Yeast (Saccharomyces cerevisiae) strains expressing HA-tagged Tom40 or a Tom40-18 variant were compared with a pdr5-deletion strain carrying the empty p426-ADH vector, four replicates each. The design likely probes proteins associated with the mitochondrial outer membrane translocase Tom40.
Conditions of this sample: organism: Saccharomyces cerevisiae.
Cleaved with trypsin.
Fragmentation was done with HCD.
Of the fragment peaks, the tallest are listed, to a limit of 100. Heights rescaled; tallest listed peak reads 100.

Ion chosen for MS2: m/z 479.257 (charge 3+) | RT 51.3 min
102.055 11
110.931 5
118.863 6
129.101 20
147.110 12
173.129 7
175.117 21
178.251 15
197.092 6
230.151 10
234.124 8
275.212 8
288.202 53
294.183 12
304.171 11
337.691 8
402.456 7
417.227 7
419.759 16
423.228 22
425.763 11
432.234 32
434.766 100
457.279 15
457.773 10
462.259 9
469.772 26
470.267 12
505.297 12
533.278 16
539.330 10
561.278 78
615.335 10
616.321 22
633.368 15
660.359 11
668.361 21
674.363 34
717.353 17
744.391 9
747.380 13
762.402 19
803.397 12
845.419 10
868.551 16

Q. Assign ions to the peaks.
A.
| m/z | ion |
|---|---|
| 102.055 | imm. E |
| 129.101 | y1-H2O+ |
| 147.110 | y1+ |
| 275.212 | y2+ |
| 337.691 | b5++ |
| 432.234 | b3+ |
| 505.297 | y4+ |
| 561.278 | b4+ |
| 615.335 | y5-H2O+ |
| 616.321 | y5-NH3+ |
| 633.368 | y5+ |
| 674.363 | b5+ |
| 744.391 | y6-H2O+ |
| 762.402 | y6+ |
| 803.397 | b6+ |

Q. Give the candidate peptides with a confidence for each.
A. RFQELEQETKK 0.99

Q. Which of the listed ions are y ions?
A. y1, y2, y4, y5 and y6.

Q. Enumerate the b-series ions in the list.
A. b3, b4, b5 and b6.

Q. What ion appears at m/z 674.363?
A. m/z 674.363 corresponds to b5+, i.e. the first 5 residues (RFQEL), charge 1+.

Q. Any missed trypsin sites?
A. The number of missed sites is 2: after R1 and K10.